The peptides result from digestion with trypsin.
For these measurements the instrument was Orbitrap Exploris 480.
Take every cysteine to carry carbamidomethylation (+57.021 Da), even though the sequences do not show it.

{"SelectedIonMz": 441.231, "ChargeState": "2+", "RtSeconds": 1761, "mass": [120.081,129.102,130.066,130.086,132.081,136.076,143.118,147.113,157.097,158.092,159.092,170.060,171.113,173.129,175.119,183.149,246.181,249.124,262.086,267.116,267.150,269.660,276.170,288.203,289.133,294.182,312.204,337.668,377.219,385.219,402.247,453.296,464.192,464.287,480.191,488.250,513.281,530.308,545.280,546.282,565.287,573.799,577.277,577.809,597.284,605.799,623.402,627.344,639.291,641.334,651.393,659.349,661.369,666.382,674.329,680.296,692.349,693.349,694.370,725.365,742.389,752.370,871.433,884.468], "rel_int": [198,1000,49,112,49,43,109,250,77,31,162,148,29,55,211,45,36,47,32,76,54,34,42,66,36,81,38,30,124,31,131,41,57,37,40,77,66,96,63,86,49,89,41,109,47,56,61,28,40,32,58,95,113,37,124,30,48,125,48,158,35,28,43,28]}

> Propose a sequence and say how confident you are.
GVNM(+15.99)FAVK
Posterior probability: 98%

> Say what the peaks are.
129.102 (a2) | 147.113 (y1) | 120.081 (imm F) | 725.365 (y6) | 661.369 (y6-CH4SO) | 130.086 (y1-NH3) | 157.097 (b2) | 480.191 (internal-NM(+15.99)FA) | 464.287 (y4) | 246.181 (y2)

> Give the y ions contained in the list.
y1, y2, y4 and y6.

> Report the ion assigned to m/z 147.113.
Assignment for m/z 147.113: y1, i.e. the last residue (K), charge 1+.

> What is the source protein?
C1q domain-containing protein (LOC127368403, A0A8C4E9R9), residues 125 to 132.